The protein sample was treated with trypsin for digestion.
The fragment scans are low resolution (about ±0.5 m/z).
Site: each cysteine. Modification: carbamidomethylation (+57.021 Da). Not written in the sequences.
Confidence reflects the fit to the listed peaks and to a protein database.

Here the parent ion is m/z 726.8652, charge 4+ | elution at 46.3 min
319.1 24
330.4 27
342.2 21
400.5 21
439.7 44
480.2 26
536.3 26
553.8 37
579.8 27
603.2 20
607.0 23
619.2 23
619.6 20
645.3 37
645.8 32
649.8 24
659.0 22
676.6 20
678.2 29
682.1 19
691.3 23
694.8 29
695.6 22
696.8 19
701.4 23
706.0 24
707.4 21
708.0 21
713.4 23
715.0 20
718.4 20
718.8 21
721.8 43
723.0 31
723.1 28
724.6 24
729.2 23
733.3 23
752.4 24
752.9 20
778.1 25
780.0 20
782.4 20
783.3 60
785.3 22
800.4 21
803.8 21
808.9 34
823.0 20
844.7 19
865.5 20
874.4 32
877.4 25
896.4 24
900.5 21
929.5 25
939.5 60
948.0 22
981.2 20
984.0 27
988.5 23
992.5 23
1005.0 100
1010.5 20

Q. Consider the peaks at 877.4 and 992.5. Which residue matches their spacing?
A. The peaks are 115.1 apart, matching aspartate (D) with residue mass 115.0.

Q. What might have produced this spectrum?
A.
* HVLWSCINFGTSNVALIDPYHPAHR (99%)

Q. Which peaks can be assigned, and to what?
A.
| m/z | ion |
|---|---|
| 1005.0 | y18^2 |
| 783.3 | b6 |
| 645.3 | y11^2 |
| 808.9 | b14^2 |
| 874.4 | y16^2 |
| 694.8 | y12^2 |
| 536.3 | b4 |
| 480.2 | y4 |
| 877.4 | y7 |
| 896.4 | b7 |
| 992.5 | y8 |
| 948.0 | y17^2 or b17-H2O^2 |
| 900.5 | b16^2 |
| 1010.5 | b8 |

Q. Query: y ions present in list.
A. y4, y7, y8, y11, y12, y16 and y18.

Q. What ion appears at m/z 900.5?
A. m/z 900.5 is identified as b16^2, representing the first 16 residues (HVLWSCINFGTSNVAL), charge 2+.

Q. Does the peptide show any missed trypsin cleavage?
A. None present.